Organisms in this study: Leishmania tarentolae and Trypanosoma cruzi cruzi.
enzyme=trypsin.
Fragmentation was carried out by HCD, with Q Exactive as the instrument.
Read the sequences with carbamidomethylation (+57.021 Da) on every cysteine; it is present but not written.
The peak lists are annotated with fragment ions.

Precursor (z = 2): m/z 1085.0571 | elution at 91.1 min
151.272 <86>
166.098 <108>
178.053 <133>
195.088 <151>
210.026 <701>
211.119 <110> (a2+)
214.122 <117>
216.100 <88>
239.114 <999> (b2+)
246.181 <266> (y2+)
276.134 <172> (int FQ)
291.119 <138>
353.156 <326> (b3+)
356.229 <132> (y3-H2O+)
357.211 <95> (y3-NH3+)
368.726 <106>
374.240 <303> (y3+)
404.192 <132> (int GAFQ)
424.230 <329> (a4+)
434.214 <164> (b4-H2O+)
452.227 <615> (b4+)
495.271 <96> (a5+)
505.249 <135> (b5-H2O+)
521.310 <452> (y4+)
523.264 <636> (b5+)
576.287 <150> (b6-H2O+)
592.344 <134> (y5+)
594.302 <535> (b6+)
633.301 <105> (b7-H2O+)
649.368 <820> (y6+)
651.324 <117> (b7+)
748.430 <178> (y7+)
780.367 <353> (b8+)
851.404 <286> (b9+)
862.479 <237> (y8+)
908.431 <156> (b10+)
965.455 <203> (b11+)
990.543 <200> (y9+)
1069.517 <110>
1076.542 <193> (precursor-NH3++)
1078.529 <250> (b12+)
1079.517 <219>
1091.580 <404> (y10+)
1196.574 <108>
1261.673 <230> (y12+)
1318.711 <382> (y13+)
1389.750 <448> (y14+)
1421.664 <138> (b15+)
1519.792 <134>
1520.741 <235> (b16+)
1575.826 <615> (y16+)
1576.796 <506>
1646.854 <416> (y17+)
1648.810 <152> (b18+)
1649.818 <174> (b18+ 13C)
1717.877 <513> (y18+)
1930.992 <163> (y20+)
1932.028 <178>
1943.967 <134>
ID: HTNVAAGEAGGITQNVGAFQVK (prob. 99%)
Formula: C93H149N29O31
Monoisotopic mass: 2168.0974 Da
Mass error: +1.0 ppm
Share of listed intensity explained: 81%
Protein: Translation initiation factor IF-2, chloroplastic (LtaPh_2211900, A0A640KHR1)
Neutral mass: 2168.100 Da